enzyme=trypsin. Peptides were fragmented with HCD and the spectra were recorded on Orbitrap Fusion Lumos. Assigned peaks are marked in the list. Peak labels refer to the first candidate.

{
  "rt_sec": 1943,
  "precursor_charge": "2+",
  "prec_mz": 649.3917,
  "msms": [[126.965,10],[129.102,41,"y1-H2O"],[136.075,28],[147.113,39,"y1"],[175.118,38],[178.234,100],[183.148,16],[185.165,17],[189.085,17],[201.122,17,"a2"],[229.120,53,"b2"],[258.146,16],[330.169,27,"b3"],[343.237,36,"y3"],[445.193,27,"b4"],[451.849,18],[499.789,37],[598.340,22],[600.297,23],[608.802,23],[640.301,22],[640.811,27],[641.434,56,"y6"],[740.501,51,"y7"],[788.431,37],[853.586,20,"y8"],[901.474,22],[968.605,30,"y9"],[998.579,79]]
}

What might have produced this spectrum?
LDTDLVGLKPVK, confident

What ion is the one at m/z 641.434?
m/z: 641.434 | Ion: y6 | Description: the last 6 residues (GLKPVK), charge 1+

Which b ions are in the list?
b2, b3 and b4.

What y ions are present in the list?
y1, y3, y6, y7, y8 and y9.

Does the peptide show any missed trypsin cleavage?
The peptide contains none.